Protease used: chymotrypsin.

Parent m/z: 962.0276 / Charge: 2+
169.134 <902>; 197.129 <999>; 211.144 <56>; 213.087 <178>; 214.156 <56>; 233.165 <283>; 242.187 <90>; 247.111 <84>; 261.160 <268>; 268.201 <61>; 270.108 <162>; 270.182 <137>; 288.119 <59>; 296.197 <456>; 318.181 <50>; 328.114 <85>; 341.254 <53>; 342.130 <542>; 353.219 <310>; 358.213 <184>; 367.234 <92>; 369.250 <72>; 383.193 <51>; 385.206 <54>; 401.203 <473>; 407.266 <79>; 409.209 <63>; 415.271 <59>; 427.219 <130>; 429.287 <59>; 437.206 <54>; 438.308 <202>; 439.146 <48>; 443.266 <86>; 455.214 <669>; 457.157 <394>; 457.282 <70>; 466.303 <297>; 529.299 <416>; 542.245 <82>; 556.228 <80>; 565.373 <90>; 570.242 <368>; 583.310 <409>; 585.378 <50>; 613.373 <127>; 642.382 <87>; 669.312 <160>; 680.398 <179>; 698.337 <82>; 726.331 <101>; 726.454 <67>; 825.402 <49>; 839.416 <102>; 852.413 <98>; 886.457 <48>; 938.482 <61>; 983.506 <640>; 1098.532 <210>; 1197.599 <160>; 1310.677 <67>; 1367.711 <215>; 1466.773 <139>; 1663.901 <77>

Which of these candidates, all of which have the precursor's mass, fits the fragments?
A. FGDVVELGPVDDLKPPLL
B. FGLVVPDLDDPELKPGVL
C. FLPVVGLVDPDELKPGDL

C (FLPVVGLVDPDELKPGDL). Number of matched b and y ions: 0 for A, 3 for B and 15 for C.

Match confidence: 0.99
Ion assignments: 233.165 a2, 261.160 b2, 270.108 internal PGD, 270.182 internal VGL, 296.197 internal PVV, 328.114 internal DPD, 342.130 internal PDE, 353.219 internal PVVG, 358.213 b3, 369.250 internal VVGL, 383.193 y4-H2O, 385.206 internal GLVD, 401.203 y4, 429.287 a4, 455.214 internal PDEL, 457.157 internal DPDE, 457.282 b4, 466.303 internal PVVGL, 529.299 y5, 565.373 internal PVVGLV, 583.310 internal PDELK, 585.378 a6, 613.373 b6, 642.382 y6, 726.454 b7, 886.457 y8, 983.506 y9, 1098.532 y10, 1197.599 y11, 1310.677 y12, 1367.711 y13, 1466.773 y14